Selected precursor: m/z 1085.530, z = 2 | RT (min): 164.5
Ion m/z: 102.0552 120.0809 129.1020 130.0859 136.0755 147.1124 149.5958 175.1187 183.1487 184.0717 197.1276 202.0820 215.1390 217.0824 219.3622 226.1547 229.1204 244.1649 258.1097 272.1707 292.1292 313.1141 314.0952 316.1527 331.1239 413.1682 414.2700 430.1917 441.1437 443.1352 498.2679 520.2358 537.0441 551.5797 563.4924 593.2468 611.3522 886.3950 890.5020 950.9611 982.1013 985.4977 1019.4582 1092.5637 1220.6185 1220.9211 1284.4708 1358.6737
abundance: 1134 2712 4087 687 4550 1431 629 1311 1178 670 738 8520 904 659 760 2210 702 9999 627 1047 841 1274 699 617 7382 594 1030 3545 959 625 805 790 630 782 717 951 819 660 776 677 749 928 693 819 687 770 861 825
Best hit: NSEVYQEVQAMFDTLGIPK isolated at M+1 [strong]
Formula: C96H149N23O32S
Theoretical neutral mass: 2168.0460 Da
Share of listed intensity explained: 75%
Protein's organism: Homo sapiens
Stretches of unproven order: N1-S2, Y5-Q9, A10-M11, F12-L15, G16-I17
Annotated peaks: Imm-E = 102.0552, Imm-F = 120.0809, y1-H2O = 129.1020, y1-NH3 = 130.0859, Imm-Y = 136.0755, y1 = 147.1124, b2-H2O = 184.0717, int. TL-H2O = 197.1276, b2 = 202.0820, int. TL = 215.1390, int. SE = 217.0824, y2-H2O = 226.1547, y2 = 244.1649, int. QE = 258.1097, int. YQ = 292.1292, b3-H2O = 313.1141, b3-NH3 = 314.0952, b3 = 331.1239, b4-NH3 = 413.1682, y4 = 414.2700, b4 = 430.1917, int. EVYQ = 520.2358, y8 = 890.5020, y10 = 1092.5637

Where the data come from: The biological material was derived from Homo sapiens. Proteins were digested with trypsin. Frag. method: HCD.